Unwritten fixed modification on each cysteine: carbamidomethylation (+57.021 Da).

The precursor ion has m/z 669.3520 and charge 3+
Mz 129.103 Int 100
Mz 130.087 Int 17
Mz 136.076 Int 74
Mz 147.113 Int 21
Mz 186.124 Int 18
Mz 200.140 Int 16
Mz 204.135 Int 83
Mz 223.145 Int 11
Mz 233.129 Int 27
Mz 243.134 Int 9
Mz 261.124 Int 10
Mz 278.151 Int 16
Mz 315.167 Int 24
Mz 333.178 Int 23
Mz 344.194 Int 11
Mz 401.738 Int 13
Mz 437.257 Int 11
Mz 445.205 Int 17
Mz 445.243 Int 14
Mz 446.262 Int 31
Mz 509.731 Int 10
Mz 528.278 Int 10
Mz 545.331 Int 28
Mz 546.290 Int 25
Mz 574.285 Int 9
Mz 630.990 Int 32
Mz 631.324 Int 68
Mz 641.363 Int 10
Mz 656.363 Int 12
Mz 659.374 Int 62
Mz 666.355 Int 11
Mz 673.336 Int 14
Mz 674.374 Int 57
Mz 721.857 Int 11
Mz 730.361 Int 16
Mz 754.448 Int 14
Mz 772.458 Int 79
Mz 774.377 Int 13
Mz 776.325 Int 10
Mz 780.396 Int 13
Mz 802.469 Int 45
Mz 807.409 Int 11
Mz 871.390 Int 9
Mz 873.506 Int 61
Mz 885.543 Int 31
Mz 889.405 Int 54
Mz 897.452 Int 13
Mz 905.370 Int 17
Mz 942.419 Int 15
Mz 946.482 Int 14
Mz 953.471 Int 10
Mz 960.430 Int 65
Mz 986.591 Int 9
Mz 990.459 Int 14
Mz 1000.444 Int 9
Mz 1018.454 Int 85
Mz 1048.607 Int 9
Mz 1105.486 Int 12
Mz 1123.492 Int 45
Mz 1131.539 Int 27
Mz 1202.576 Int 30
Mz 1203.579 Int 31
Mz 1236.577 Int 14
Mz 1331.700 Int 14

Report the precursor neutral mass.
Using (m/z − 1.00728) × 3, the mass is 2005.034 Da.

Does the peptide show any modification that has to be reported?
Yes. Modification(s): oxidation on W5.

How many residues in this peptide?
Peptide length = 17 residues.

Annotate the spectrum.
[(147.11, "y1"), (204.14, "y2"), (333.18, "y3"), (446.26, "y4"), (545.33, "y5"), (674.37, "y6"), (802.47, "y7"), (401.74, "y7(2+)"), (873.51, "y8"), (437.26, "y8(2+)"), (986.59, "y9"), (1331.70, "y12"), (666.36, "y12(2+)"), (897.45, "y15(2+)"), (129.10, "y1-H2O"), (130.09, "y1-NH3"), (186.12, "y2-H2O"), (315.17, "y3-H2O"), (656.36, "y6-H2O"), (136.08, "imm. Y")]

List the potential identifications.
VIPYW[+15.9949]TDEIAKEVLEGK
Match probability: 99%

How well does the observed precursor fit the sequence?
Error in ppm: -3.3 (calculated m/z 669.3542).

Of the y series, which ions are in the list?
y1, y2, y3, y4, y5, y6, y7, y8, y9, y12 and y15.

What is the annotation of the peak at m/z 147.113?
The ion y1 gives the peak at m/z 147.113; it corresponds to the last residue (K), charge 1+.